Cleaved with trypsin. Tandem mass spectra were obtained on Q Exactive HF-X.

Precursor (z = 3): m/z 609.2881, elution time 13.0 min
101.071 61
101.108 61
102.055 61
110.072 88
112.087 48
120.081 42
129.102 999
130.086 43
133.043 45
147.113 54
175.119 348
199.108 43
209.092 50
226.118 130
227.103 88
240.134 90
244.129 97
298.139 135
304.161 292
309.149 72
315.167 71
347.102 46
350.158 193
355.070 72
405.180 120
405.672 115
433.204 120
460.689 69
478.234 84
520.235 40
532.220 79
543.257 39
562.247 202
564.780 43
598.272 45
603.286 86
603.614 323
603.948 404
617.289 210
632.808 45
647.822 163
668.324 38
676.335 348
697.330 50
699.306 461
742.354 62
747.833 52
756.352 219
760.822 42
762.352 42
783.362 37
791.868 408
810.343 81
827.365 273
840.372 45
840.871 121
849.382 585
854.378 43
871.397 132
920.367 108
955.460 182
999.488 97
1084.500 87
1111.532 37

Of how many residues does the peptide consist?
Residues: 15.

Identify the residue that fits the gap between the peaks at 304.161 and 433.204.
The gap comes to 129.043. The residue that fits is glutamate (E), residue mass 129.043.

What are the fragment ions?
- 101.071: imm. Q
- 101.108: a_1
- 102.055: imm. E
- 110.072: imm. H
- 112.087: imm. R-NH3
- 133.043: imm. C(cam)
- 175.119: y_1
- 226.118: b_2-H2O
- 227.103: b_2-NH3
- 244.129: b_2
- 298.139: b_3-NH3
- 304.161: y_2
- 315.167: b_3
- 347.102: internal DAC[+57.0215]
- 350.158: y_5++
- 405.180: y_6-H2O++
- 405.672: y_6-NH3++
- 433.204: y_3
- 478.234: y_7++
- 532.220: b_5
- 562.247: y_4
- 603.286: precursor-H2O+++
- 603.614: precursor-NH3+++
- 603.948: precursor-NH3+++ M+1
- 632.808: b_11++
- 647.822: y_10++
- 676.335: y_11++
- 697.330: b_12++
- 699.306: y_5
- 742.354: b_7
- 747.833: y_12-NH3++
- 756.352: y_12++
- 783.362: y_13-NH3++
- 791.868: y_13++
- 810.343: y_6-NH3
- 827.365: y_6
- 840.372: y_14-H2O++
- 840.871: y_14-NH3++
- 849.382: y_14++
- 854.378: b_8-NH3
- 871.397: b_8
- 955.460: y_7
- 999.488: b_9
- 1084.500: y_8

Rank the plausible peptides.
KDAC[+57.0215]GPLEKQHEEER (confident)

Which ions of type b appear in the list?
b2, b3, b5, b7, b8, b9, b11 and b12.

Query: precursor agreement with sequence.
Calculated m/z 609.2881 implies an error of 0.0 ppm.